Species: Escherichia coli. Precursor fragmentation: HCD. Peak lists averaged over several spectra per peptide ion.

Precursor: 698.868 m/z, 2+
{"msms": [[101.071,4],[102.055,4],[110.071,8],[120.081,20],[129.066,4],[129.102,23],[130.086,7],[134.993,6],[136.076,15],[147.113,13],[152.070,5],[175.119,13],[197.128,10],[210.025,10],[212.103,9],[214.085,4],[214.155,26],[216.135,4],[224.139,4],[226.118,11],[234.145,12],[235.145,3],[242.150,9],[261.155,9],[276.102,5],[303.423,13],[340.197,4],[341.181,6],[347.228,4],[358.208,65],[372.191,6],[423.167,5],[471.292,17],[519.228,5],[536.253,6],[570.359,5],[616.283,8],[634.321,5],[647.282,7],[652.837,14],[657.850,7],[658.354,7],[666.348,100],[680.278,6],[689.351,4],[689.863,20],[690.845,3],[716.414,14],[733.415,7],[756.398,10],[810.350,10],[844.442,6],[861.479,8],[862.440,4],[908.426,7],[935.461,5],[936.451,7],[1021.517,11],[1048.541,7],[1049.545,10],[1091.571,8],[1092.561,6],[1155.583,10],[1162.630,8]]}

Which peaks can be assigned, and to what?
y1 +K = 147.113 | y2 +N = 261.155 | y3 +P = 358.208 | y4 +L = 471.292 | y5 +V = 570.359 | y7 +QY = 861.479 | y9 +FM[Oxidation] = 1155.583 | b2 +QI = 242.150 | b4 +FM[Oxidation] = 536.253 | y1-H2O = 129.102 | y1-NH3 = 130.086 | y3-H2O = 340.197 | y3-NH3 = 341.181 | b2-H2O = 224.139 | b3-NH3 = 372.191 | b4-NH3 = 519.228 | b5-NH3 = 647.282 | b6-NH3 = 810.350 | b7-CH4SO = 862.440 | b7-H2O = 908.426 | b8-H2O = 1021.517 | a1 = 101.071 | a2 = 214.155 | parent-H2O++ = 689.863 | internal-PN = 212.103 | internal-M[Oxidation]Q = 276.102 | internal-FM[Oxidation]Q = 423.167 | imm F = 120.081 | imm Y = 136.076

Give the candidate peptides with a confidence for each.
QIFM[Oxidation]QYVLPNK - confident, 99%

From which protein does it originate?
Glycerol-3-phosphate transporter (glpT, P08194), residues 243 to 253.

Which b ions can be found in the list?
b2 and b4.

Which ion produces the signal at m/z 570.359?
The ion at m/z 570.359 is y5, corresponding to the last 5 residues (VLPNK), charge 1+.

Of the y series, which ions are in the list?
y1, y2, y3, y4, y5, y7 and y9.